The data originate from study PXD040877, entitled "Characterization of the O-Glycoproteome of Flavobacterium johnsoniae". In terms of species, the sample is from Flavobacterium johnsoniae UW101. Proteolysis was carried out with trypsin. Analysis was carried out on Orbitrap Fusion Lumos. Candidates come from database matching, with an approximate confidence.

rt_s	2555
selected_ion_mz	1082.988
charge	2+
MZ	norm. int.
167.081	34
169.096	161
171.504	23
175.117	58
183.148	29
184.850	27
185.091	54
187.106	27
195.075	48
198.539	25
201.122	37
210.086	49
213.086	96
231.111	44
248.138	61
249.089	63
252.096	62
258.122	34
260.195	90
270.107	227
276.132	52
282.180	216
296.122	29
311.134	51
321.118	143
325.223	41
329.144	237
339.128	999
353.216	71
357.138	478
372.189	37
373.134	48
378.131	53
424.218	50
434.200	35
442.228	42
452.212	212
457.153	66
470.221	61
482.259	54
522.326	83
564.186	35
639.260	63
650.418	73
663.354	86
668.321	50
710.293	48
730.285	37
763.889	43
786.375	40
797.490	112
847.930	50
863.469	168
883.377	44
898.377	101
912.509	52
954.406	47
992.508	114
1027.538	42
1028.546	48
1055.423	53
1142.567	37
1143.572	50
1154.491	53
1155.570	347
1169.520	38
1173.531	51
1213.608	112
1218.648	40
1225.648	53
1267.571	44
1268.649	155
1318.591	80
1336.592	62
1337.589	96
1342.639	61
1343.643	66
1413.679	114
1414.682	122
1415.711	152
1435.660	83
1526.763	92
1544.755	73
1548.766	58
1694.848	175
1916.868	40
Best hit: M[+15.9949]TENEEFIYESIFNQVR
Assignment confidence: secure
Mods: oxidation on M1
Formula: C95H141N23O33S
Bonds covered: 10 of 16
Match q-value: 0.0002
Source protein: DUF6891 domain-containing protein (Fjoh_4546, A5FB80)
Protein positions: 1-17
Species: Flavobacterium johnsoniae
Measured neutral mass: 2163.961 Da
Stretches of unproven order: M1-T2, N4-E5, S11-I12, F13-V16
Assignments: 1155.570 = y9 | 863.469 = y7 | 1268.649 = y10 | 1415.711 = y11 | 992.508 = y8 | 1526.763 = y12-H2O | 663.354 = y5 | 1544.755 = y12 | 249.089 = b2 | 175.117 = y1 | 185.091 = b2-CH4SO | 378.131 = b3 | 763.889 = y12-H2O²⁺ | 1916.868 = y15